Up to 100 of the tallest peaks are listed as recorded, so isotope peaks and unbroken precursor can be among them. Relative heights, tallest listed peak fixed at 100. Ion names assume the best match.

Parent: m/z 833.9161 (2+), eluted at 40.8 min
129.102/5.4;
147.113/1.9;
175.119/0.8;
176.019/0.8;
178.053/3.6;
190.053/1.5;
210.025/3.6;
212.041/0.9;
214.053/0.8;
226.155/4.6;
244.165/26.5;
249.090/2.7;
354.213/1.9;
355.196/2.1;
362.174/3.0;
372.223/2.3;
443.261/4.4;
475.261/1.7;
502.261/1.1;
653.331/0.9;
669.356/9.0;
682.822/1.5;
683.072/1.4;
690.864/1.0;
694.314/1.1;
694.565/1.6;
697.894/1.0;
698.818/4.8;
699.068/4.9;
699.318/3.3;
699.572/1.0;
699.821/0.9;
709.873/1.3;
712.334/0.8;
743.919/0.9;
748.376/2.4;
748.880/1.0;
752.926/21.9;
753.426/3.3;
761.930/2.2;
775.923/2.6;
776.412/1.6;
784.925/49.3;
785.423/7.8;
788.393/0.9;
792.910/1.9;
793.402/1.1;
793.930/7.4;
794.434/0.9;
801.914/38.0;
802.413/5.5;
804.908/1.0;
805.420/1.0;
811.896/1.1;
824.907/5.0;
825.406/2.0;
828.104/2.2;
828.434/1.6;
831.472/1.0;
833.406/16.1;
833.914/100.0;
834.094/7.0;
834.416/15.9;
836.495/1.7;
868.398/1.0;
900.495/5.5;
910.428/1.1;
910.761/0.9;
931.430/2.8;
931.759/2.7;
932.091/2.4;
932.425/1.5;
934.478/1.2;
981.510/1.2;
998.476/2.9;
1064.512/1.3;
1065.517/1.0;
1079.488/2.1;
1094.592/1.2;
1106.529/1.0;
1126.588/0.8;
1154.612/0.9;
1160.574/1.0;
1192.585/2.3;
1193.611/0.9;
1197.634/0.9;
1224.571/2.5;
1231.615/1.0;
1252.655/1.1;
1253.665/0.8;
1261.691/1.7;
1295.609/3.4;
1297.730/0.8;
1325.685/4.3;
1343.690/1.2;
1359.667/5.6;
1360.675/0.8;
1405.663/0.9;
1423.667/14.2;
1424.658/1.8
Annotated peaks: 147.11 y1+ +K; 244.17 y2+ +P; 372.22 y3+ +Q; 443.26 y4+ +A; 669.36 y6+ +PE; 1079.49 y9+ +SRS(+79.97); 1192.59 y10+ +L; 653.33 y11++ +L; 709.87 y12++ +L; 249.09 b2+ +TM(+15.99); 362.17 b3+ +L; 475.26 b4+ +L; 831.47 b7+ +LSR; 998.48 b8+ +S(+79.97); 1224.57 b10+ +PE; 1295.61 b11+ +A; 1423.67 b12+ +Q; 712.33 b12++; 129.10 y1-H2O+; 226.16 y2-H2O+; 354.21 y3-H2O+; 355.20 y3-NH3+; 981.51 y9-H3PO4+; 1094.59 y10-H3PO4+; 900.50 b8-H3PO4+; 934.48 b8-CH4SO+; 1126.59 b10-H3PO4+; 1160.57 b10-CH4SO+; 1197.63 b11-H3PO4+; 1231.62 b11-CH4SO+; 1325.69 b12-H3PO4+; 1359.67 b12-CH4SO+; 1405.66 b12-H2O+; 784.93 parent-H3PO4++; 801.91 parent-CH4SO++; 824.91 parent-H2O++; 833.91 parent++; 785.42 parent-H3PO4++ iso1; 802.41 parent-CH4SO++ iso1; 825.41 parent-H2O++ iso1; 834.42 parent++ iso1; 1360.68 b12-CH4SO+ iso1; 1424.66 b12+ iso1
Candidate: TM(+15.99)LLLSRS(+79.97)PEAQPK [firm]
Mods: oxidation on M2 and phosphorylation on S8
Molecular formula: C68H120N19O25PS
Precursor mass error: +0.9 ppm
Share of listed intensity explained: 71%
Bond coverage: 10 of 13
Protein match: Double-stranded RNA-specific adenosine deaminase (ADAR, P55265)
Residues: 818-831
Species: Homo sapiens

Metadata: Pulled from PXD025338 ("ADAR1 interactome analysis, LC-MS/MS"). organism=Homo sapiens. Sample conditions: strain: HEK-293T; material: cells. Digestion protease: trypsin. The measurements used Q Exactive as the mass spectrometer and HCD for fragmentation.